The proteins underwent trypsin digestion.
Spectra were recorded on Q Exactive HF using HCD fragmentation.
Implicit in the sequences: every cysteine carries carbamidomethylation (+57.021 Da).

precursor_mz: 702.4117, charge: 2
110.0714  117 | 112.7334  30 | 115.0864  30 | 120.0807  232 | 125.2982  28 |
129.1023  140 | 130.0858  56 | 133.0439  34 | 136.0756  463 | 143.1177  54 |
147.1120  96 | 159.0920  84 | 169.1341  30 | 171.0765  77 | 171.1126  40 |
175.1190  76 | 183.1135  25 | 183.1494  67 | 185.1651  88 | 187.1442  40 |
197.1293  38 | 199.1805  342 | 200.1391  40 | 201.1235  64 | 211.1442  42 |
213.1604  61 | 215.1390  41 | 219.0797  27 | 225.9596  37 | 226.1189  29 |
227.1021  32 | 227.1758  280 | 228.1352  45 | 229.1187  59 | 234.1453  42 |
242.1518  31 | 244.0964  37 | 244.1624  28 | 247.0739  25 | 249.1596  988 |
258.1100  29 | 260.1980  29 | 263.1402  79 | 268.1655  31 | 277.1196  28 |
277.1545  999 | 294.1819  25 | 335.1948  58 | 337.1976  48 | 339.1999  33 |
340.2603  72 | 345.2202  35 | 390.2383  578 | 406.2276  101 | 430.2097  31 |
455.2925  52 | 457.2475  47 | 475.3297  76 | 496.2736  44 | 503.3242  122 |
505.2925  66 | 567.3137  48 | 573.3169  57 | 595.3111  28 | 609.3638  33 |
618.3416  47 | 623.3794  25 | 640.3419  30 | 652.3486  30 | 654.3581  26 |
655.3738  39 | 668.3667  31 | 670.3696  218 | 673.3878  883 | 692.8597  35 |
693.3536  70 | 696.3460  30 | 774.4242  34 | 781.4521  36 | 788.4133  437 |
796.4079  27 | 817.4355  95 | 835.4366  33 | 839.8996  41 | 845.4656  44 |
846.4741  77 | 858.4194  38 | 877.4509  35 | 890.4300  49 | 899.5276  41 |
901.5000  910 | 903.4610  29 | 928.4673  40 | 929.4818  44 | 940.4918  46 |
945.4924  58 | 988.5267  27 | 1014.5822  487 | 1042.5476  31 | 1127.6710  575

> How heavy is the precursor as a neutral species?
Evaluating 2 × (m/z − 1.00728) gives 1402.809 Da.

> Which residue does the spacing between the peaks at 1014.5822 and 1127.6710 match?
Spacing 113.0888 -> leucine or isoleucine (L/I), residue mass 113.0841.

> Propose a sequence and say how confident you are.
1. YILILDPAVATSK [99%]

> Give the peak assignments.
277.1545 → b2
249.1596 → a2
901.5000 → y9
673.3878 → y7
390.2383 → b3
1127.6710 → y11
1014.5822 → y10
136.0756 → immonium Y
788.4133 → y8
199.1805 → internal IL-CO
227.1758 → internal IL
129.1023 → y1-H2O
503.3242 → b4
406.2276 → y4
147.1120 → y1
475.3297 → a4
340.2603 → internal ILI
505.2925 → y5
201.1235 → internal LD-CO
229.1187 → internal LD
335.1948 → y3
130.0858 → y1-NH3
143.1177 → internal AV-CO
337.1976 → y7²⁺
234.1453 → y2
899.5276 → b8
171.1126 → internal AV
655.3738 → y7-H2O
339.1999 → internal PAVA
242.1518 → internal AVA
268.1655 → internal PAV

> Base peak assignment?
m/z 277.1545 corresponds to b2, i.e. the first 2 residues (YI), charge 1+.